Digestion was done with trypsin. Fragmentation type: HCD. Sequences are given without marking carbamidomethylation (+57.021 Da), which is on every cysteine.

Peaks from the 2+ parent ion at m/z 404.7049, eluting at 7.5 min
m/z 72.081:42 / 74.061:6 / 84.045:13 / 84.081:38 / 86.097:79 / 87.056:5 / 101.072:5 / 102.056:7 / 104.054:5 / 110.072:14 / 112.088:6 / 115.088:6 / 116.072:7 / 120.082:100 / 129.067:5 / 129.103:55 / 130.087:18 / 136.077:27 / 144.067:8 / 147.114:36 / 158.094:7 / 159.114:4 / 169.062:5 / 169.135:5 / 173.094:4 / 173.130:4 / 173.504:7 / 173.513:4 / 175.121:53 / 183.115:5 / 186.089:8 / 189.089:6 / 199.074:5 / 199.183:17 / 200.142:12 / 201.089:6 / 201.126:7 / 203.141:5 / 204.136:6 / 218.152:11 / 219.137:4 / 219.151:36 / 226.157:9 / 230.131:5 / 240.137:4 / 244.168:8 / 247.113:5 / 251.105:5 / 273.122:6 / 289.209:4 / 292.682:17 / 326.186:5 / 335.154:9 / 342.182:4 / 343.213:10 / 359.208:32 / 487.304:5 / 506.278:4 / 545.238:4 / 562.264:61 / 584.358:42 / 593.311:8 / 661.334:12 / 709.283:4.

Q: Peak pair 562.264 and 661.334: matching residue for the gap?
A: That is a gap of 99.070, so it matches valine (V) (residue mass 99.068).

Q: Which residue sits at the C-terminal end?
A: That is arginine (R).

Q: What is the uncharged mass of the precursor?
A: Result 807.395 Da; calc: (m/z − 1.00728) × 2.

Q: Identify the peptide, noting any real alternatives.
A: FVGNTDR (0.90)

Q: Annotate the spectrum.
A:
72.081: imm V
74.061: imm T
87.056: imm N
112.088: imm R-NH3
120.082: imm F
158.094: y(1)-NH3+
175.121: y(1)+
219.151: a(2)+
273.122: y(2)-NH3+
545.238: y(5)-NH3+
562.264: y(5)+
661.334: y(6)+

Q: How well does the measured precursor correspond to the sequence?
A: Compared with the calculated m/z (404.7010), the error amounts to +9.6 ppm.

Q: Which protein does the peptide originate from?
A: Long-chain-fatty-acid--CoA ligase 1 (FAA1, P30624), residues 301 to 307.